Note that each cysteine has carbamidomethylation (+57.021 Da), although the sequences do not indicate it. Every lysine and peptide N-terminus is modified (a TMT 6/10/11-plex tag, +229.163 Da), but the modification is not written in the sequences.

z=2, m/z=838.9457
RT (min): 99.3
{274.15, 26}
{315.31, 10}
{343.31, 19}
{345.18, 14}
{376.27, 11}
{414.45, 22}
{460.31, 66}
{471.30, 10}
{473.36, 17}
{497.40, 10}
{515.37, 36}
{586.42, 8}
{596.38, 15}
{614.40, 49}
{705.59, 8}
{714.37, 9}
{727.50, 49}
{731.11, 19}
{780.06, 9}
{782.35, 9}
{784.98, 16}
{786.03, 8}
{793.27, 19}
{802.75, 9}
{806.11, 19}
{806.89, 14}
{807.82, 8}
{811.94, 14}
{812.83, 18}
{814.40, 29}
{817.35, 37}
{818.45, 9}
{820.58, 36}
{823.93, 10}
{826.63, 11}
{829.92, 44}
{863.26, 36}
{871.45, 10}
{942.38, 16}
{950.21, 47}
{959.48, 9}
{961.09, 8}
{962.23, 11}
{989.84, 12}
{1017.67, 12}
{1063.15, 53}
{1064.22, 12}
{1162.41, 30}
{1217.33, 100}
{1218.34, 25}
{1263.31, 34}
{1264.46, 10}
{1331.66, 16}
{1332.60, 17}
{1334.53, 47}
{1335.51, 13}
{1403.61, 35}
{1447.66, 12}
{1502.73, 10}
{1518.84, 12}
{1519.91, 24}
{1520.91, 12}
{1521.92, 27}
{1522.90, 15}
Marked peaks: {"y2": 274.15, "a1": 315.31, "b1": 343.31, "y4": 460.31, "b3-18": 497.40, "b3": 515.37, "a4": 586.42, "b4-18": 596.38, "b4": 614.40, "b5": 727.50, "y7": 806.11, "b6": 814.40, "parent-18(2+)": 829.92, "y8": 863.26, "b7": 871.45, "b8": 942.38, "y9": 950.21, "y10": 1063.15, "y10 isotope": 1064.22, "y11": 1162.41, "b10": 1217.33, "b10 isotope": 1218.34, "y12": 1263.31, "y12 isotope": 1264.46, "y13": 1334.53, "y13 isotope": 1335.51, "b12": 1403.61, "b13": 1502.73}
Rank 1: LATVLSGACDGEVR
Match confidence: 0.99
Modifications: only the fixed ones; Molecular formula: C67[13C]4H122N19[15N]O24S; Precursor error: +0.1 ppm; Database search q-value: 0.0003; Source protein: DDB1- and CUL4-associated factor 13 (DCAF13, Q9NV06); Precursor neutral mass: 1675.877 Da; Stretches of unproven order: C9-D10, G11-E12

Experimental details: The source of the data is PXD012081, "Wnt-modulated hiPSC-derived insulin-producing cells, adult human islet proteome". Sample source (organism): Homo sapiens. Sample details: run type: fraction series; material: hiPSC-derived pancreatic endocrine cells and adult pancreatic islets (mixed in TMT pool); extract: basic pH reversed-phase peptide fraction. Proteins were cut into peptides with trypsin. Fragmentation by CID; spectra measured on Orbitrap Fusion. MS2 resolution: low (0.5 m/z tolerance).